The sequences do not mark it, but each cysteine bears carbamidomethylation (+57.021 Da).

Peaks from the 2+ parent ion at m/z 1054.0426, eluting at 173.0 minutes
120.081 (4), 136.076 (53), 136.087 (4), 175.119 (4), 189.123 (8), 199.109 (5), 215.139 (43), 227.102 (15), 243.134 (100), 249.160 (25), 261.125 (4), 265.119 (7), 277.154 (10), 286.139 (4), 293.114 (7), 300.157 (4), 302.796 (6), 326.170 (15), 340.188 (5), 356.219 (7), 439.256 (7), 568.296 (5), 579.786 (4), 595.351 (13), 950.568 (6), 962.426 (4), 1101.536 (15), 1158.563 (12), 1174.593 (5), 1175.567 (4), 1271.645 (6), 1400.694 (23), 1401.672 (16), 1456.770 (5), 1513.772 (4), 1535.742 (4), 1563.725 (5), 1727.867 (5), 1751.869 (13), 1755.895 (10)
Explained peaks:
immonium Y: 136.076
y2: 189.123
internal PE-28: 199.109
a2: 215.139
internal PE: 227.102
b2: 243.134
internal YI-28: 249.160
internal PY: 261.125
internal EY-28: 265.119
internal YI: 277.154
internal N(deam)GL: 286.139
internal EY: 293.114
internal GLE: 300.157
internal PEV: 326.170
internal EIP: 340.188
b3: 356.219
internal IPEV: 439.256
b8: 950.568
b13: 1513.772
y15: 1751.869
b15: 1755.895
Likeliest peptide: IEIPEVLRPYMN(deam)GLEYIG (probable, 85%); anything else (unlikely, 15%)
PTMs: deamidation on N12
Theoretical neutral mass: 2106.0707 Da
Precursor error: -0.0 ppm
Explained intensity: 71%
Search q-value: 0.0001
Protein match: Serine--tRNA ligase (serS, B4EV93)
Residues: 412-429
Observed mass: 2106.071 Da
Stretches of unproven order: I1-E2, P4-R8, P9-G13, L14-E15, I17-G18

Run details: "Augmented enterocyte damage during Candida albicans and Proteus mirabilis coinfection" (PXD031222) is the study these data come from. The study's record names Candida albicans and Proteus mirabilis HI4320. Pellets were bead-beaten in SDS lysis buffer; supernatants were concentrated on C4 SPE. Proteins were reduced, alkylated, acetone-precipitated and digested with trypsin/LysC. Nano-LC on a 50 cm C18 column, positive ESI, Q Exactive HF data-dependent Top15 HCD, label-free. The sample: strain: HI4320; medium: KBM cell culture medium; treatment: none (unconditioned medium); time: 5 h. Enzyme: trypsin. Data were collected on Q Exactive HF.